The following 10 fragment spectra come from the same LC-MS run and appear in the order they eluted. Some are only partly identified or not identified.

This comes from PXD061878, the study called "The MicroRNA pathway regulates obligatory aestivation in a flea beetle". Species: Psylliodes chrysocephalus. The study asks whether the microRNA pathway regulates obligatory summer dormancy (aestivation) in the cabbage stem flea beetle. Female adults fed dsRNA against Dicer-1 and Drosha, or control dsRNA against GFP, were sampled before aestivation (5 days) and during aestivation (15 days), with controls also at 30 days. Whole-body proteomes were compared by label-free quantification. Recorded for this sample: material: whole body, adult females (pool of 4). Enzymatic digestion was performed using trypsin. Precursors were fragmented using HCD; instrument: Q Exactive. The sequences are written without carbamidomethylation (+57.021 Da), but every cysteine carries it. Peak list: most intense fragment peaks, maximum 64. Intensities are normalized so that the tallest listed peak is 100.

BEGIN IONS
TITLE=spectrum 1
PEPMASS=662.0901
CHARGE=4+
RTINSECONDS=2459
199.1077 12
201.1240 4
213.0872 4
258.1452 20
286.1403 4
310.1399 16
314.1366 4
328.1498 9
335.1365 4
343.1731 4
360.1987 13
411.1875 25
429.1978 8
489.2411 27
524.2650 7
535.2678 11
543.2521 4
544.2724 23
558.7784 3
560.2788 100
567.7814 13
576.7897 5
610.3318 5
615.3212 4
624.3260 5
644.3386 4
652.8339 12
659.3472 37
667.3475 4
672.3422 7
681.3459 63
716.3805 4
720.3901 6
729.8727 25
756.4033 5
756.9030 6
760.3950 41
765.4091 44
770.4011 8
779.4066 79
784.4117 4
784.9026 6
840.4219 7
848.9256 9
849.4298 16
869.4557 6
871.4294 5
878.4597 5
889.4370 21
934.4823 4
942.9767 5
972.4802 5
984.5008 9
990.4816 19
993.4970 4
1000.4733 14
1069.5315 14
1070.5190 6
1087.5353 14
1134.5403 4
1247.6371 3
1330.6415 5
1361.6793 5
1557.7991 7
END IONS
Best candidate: KVGTFFTEHSLGGPVPTETVAENAR selected as M+1, 0.99
Theoretical neutral mass: 2643.3293 Da | Cleavages seen: 14 of 24
Peak assignments:
* 360.1987 = y3
* 489.2411 = y4
* 560.2788 = y5
* 659.3472 = y6
* 760.3950 = y7
* 889.4370 = y8
* 990.4816 = y9
* 1087.5353 = y10
* 544.2724 = y10++
* 524.2650 = b9++
* 567.7814 = b10++
* 1247.6371 = b11
* 624.3260 = b11++
* 652.8339 = b12++
* 1361.6793 = b13
* 681.3459 = b13++
* 729.8727 = b14++
* 1557.7991 = b15
* 779.4066 = b15++
* 878.4597 = b17++
* 942.9767 = b18++
* 993.4970 = b19++
* 343.1731 = y3-NH3
* 543.2521 = y5-NH3
* 871.4294 = y8-H2O
* 972.4802 = y9-H2O
* 1069.5315 = y10-H2O
* 1070.5190 = y10-NH3
* 535.2678 = y10-H2O++
* 558.7784 = b10-H2O++
* 615.3212 = b11-H2O++
* 672.3422 = b13-H2O++
* 770.4011 = b15-H2O++
* 869.4557 = b17-H2O++
* 984.5008 = b19-H2O++
* 199.1077 = int PT
* 201.1240 = int SL
* 258.1452 = int VGT
* 310.1399 = int PTE-H2O
* 328.1498 = int PTE
* 429.1978 = int PTET

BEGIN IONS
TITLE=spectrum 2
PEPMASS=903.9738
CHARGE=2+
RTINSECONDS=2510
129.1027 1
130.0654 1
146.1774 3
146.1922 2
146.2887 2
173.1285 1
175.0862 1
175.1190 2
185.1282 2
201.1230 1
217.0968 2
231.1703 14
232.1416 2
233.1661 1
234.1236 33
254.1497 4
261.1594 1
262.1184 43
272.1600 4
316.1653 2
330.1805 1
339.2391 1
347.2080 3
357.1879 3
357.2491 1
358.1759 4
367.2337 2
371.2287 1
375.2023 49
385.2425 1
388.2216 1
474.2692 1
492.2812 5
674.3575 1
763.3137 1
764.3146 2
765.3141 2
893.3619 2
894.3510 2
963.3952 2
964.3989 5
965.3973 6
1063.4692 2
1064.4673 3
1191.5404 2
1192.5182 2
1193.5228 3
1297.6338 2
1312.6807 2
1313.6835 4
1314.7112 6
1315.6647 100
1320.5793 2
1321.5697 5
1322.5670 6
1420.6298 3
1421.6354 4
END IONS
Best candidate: ITDQDWDLVHSVHLK selected as M+1, 0.60
Peak assignments:
* 129.1027 = y1-H2O

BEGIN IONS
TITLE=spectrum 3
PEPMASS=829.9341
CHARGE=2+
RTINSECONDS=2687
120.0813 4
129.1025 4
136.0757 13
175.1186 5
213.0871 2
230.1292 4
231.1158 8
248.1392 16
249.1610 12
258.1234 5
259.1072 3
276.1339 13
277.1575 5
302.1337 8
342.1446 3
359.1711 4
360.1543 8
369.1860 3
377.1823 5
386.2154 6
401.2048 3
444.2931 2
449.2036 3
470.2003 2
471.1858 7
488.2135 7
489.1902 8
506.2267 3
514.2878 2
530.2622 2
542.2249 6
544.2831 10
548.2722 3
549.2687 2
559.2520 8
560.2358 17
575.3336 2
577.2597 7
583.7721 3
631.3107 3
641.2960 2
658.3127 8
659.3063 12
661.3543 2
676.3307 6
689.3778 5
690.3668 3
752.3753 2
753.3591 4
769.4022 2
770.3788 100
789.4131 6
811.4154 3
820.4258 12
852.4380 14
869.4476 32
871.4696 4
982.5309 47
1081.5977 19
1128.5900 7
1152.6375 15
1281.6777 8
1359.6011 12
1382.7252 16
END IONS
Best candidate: QFTEAVLVPEGTPNR selected as M+1, 0.99
Theoretical neutral mass: 1656.8471 Da | Cleavages seen: 10 of 14
Peak assignments:
* 175.1186 = y1
* 386.2154 = y3
* 544.2831 = y5
* 770.3788 = y7
* 869.4476 = y8
* 982.5309 = y9
* 1081.5977 = y10
* 1152.6375 = y11
* 1281.6777 = y12
* 1382.7252 = y13
* 276.1339 = b2
* 377.1823 = b3
* 506.2267 = b4
* 577.2597 = b5
* 676.3307 = b6
* 789.4131 = b7
* 369.1860 = y3-NH3
* 752.3753 = y7-H2O
* 753.3591 = y7-NH3
* 258.1234 = b2-H2O
* 259.1072 = b2-NH3
* 359.1711 = b3-H2O
* 360.1543 = b3-NH3
* 488.2135 = b4-H2O
* 559.2520 = b5-H2O
* 560.2358 = b5-NH3
* 658.3127 = b6-H2O
* 659.3063 = b6-NH3
* 248.1392 = a2
* 549.2687 = a5
* 820.4258 = p-H2O++
* 302.1337 = int TEA
* 401.2048 = int TEAV
* 449.2036 = int FTEA
* 120.0813 = imm. F

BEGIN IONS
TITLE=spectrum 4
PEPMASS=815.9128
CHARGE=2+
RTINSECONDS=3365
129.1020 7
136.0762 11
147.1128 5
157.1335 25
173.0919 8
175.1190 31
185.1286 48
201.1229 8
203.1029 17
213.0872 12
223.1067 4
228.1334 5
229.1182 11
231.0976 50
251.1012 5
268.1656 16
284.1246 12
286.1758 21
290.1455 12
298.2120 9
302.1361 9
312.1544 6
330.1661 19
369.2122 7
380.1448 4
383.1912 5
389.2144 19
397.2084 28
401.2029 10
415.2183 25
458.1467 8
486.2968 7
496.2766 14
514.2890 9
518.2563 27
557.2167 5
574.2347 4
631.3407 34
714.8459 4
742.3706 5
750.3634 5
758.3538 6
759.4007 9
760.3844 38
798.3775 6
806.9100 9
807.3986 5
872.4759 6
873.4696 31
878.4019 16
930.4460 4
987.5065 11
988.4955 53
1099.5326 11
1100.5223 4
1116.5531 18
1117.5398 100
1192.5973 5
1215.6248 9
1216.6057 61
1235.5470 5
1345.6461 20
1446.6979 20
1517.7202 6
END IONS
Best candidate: LATEVEDLQ[+0.9840]LEVDR, 0.98
Theoretical neutral mass: 1629.8097 Da | Error: +0.8 ppm | Cleavages seen: 13 of 13
Peak assignments:
* 175.1190 = y1
* 290.1455 = y2
* 389.2144 = y3
* 518.2563 = y4
* 631.3407 = y5
* 760.3844 = y6
* 873.4696 = y7
* 988.4955 = y8
* 1117.5398 = y9
* 1216.6057 = y10
* 1345.6461 = y11
* 1446.6979 = y12
* 1517.7202 = y13
* 185.1286 = b2
* 286.1758 = b3
* 415.2183 = b4
* 514.2890 = b5
* 758.3538 = b7
* 742.3706 = y6-H2O
* 1099.5326 = y9-H2O
* 714.8459 = y12-H2O++
* 750.3634 = y13-H2O++
* 268.1656 = b3-H2O
* 397.2084 = b4-H2O
* 496.2766 = b5-H2O
* 157.1335 = a2
* 806.9100 = p-H2O++
* 807.3986 = p-NH3++
* 173.0919 = int AT
* 201.1229 = int EV-CO
* 203.1029 = int TE-CO
* 213.0872 = int TE-H2O
* 229.1182 = int EV
* 231.0976 = int TE
* 284.1246 = int ATE-H2O
* 302.1361 = int ATE
* 312.1544 = int TEV-H2O
* 330.1661 = int TEV
* 401.2029 = int ATEV

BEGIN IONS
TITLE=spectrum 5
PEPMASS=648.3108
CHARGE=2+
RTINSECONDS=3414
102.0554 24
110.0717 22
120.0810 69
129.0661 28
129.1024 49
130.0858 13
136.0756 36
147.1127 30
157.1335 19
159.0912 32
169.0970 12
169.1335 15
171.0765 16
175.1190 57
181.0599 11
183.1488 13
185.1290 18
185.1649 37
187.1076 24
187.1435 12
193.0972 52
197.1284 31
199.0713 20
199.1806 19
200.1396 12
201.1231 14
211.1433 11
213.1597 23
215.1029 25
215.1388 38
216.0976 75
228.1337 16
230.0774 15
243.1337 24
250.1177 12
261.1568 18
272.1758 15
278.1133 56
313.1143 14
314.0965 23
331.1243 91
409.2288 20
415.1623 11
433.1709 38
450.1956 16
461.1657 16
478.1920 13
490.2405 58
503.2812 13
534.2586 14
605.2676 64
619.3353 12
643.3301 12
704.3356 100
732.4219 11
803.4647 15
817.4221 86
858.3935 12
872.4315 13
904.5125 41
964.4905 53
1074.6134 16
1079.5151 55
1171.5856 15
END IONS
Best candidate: TNDFLVDWER selected as M+1, 0.99
Theoretical neutral mass: 1293.5990 Da | Cleavages seen: 7 of 9
Peak assignments:
* 175.1190 = y1
* 490.2405 = y3
* 605.2676 = y4
* 704.3356 = y5
* 817.4221 = y6
* 964.4905 = y7
* 1079.5151 = y8
* 216.0976 = b2
* 331.1243 = b3
* 478.1920 = b4
* 199.0713 = b2-NH3
* 313.1143 = b3-H2O
* 314.0965 = b3-NH3
* 461.1657 = b4-NH3
* 450.1956 = a4
* 185.1649 = int LV-CO
* 187.1076 = int VD-CO
* 213.1597 = int LV
* 215.1029 = int VD
* 230.0774 = int ND
* 102.0554 = imm. E
* 120.0810 = imm. F
* 159.0912 = imm. W

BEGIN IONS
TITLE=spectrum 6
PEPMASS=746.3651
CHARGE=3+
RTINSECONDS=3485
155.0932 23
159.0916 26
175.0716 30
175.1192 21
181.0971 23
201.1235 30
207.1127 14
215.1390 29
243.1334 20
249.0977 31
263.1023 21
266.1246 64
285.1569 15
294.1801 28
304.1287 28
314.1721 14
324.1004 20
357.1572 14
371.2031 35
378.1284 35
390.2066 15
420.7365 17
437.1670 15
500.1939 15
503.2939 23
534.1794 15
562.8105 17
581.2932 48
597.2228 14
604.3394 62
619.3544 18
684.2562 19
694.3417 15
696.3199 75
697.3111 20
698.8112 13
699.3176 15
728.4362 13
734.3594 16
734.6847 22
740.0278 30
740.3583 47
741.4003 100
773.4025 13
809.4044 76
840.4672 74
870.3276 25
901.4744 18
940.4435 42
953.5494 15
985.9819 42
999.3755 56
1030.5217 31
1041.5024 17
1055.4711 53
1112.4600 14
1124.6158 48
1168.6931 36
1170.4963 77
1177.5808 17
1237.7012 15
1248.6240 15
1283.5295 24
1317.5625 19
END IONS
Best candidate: HQTDDSWEIGNIVHTLTNR selected as M+1, 0.99
Theoretical neutral mass: 2235.0669 Da | Cleavages seen: 13 of 18
Peak assignments:
* 175.1192 = y1
* 390.2066 = y3
* 503.2939 = y4
* 604.3394 = y5
* 741.4003 = y6
* 371.2031 = y6++
* 840.4672 = y7
* 420.7365 = y7++
* 953.5494 = y8
* 1124.6158 = y10
* 562.8105 = y10++
* 1237.7012 = y11
* 619.3544 = y11++
* 985.9819 = y17++
* 266.1246 = b2
* 597.2228 = b5
* 684.2562 = b6
* 870.3276 = b7
* 999.3755 = b8
* 500.1939 = b8++
* 1112.4600 = b9
* 1283.5295 = b11
* 698.8112 = b12++
* 1041.5024 = y18-NH3++
* 249.0977 = b2-NH3
* 740.0278 = p-H2O+++
* 740.3583 = p-NH3+++
* 215.1390 = int TL
* 243.1334 = int EI
* 285.1569 = int IGN
* 159.0916 = imm. W
* 699.3176 = b12++ iso1

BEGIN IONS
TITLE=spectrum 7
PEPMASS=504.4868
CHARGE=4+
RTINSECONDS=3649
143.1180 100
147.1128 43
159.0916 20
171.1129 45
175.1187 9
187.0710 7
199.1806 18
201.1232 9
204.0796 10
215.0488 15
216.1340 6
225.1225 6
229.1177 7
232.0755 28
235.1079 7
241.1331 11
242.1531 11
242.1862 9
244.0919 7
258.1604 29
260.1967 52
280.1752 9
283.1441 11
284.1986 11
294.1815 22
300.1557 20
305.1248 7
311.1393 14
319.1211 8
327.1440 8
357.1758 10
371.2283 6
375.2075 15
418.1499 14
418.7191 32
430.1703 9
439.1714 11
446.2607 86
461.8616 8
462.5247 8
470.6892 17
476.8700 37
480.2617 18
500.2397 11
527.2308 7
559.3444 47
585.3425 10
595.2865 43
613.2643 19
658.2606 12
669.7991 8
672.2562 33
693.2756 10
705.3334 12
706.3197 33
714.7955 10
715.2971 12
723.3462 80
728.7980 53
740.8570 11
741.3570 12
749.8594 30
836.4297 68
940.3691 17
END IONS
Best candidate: ACWVPDDKEGFLLGEIK and a calcium ion in place of two protons (+37.947 Da), position not fixed by the fragments, 0.90
Peak assignments:
* 147.1128 = y1
* 260.1967 = y2
* 446.2607 = y4
* 559.3444 = y5
* 280.1752 = y5++
* 749.8594 = y13++
* 500.2397 = y13+++
* 595.2865 = y15+++
* 232.0755 = b2
* 418.1499 = b3
* 672.2562 = b11++
* 728.7980 = b12++
* 242.1862 = y2-H2O
* 371.2283 = y3-H2O
* 740.8570 = y13-H2O++
* 204.0796 = a2
* 284.1986 = int LLG
* 300.1557 = int LGE
* 159.0916 = imm. W
* 741.3570 = y13-H2O++ iso1

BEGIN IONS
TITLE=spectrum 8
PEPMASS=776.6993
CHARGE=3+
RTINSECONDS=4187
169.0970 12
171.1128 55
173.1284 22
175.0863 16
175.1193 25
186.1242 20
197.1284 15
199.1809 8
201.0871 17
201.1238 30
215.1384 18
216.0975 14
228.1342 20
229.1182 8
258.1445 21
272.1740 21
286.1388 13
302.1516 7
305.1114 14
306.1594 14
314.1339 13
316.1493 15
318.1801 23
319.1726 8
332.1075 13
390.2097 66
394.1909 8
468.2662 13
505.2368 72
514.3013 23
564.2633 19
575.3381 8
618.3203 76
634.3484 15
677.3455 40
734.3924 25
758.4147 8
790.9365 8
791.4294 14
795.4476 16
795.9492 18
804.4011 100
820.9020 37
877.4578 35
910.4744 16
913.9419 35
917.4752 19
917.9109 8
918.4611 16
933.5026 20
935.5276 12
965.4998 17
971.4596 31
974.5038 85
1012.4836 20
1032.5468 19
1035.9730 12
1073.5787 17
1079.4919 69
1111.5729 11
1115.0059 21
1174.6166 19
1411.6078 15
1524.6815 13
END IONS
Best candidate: unassigned

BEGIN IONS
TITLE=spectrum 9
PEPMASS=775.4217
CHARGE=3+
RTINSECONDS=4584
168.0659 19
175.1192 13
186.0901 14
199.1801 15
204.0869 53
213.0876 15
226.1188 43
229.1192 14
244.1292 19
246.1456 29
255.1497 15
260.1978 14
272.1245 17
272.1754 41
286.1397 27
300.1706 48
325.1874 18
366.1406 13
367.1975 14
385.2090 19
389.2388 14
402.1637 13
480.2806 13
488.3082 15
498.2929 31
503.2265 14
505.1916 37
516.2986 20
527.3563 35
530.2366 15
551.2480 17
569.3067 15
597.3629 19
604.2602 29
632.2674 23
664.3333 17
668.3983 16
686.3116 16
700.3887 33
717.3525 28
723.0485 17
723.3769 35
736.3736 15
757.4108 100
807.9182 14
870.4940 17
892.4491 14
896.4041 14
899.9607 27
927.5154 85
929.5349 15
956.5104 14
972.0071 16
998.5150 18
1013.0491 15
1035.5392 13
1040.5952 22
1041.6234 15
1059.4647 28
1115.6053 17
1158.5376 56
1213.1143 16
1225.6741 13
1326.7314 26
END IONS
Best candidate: EGVVLVTGAGDVGQLGLGPDVLEK selected as M+2, 0.95
Theoretical neutral mass: 2321.2478 Da | Cleavages seen: 13 of 23
Peak assignments:
* 389.2388 = y3
* 488.3082 = y4
* 700.3887 = y6
* 757.4108 = y7
* 870.4940 = y8
* 927.5154 = y9
* 1040.5952 = y10
* 1225.6741 = y12
* 286.1397 = b3
* 385.2090 = b4
* 498.2929 = b5
* 597.3629 = b6
* 998.5150 = b11
* 367.1975 = b4-H2O
* 480.2806 = b5-H2O
* 272.1245 = int GDV
* 325.1874 = int GLGP

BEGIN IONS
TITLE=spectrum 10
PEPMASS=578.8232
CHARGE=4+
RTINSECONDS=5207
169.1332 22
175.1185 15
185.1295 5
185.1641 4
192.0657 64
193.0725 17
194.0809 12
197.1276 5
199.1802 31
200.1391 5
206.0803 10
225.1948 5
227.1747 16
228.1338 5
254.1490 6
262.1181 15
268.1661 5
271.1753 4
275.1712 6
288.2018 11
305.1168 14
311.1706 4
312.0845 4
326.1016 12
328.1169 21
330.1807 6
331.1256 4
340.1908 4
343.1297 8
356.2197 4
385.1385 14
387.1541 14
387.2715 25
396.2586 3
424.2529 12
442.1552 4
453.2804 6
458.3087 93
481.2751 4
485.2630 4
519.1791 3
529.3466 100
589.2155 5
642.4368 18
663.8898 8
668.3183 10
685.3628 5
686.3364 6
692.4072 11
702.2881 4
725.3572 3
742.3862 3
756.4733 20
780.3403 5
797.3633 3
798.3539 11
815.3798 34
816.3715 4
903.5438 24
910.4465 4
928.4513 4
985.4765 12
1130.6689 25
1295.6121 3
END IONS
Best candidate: LIEESNELGPVGGIFNLAAVLR selected as M+1, 0.99
Theoretical neutral mass: 2310.2583 Da | Cleavages seen: 16 of 21
Peak assignments:
* 175.1185 = y1
* 288.2018 = y2
* 387.2715 = y3
* 458.3087 = y4
* 529.3466 = y5
* 642.4368 = y6
* 756.4733 = y7
* 903.5438 = y8
* 1130.6689 = y11
* 663.8898 = y13++
* 692.4072 = y14++
* 227.1747 = b2
* 356.2197 = b3
* 485.2630 = b4
* 686.3364 = b6
* 815.3798 = b7
* 928.4513 = b8
* 985.4765 = b9
* 271.1753 = y2-NH3
* 668.3183 = b6-H2O
* 797.3633 = b7-H2O
* 798.3539 = b7-NH3
* 910.4465 = b8-H2O
* 199.1802 = a2
* 169.1332 = int PV-CO
* 185.1295 = int LA
* 197.1276 = int PV
* 200.1391 = int NL-CO
* 228.1338 = int NL
* 254.1490 = int GPV
* 262.1181 = int FN
* 268.1661 = int LGP
* 311.1706 = int GPVG
* 331.1256 = int ESN
* 424.2529 = int PVGGI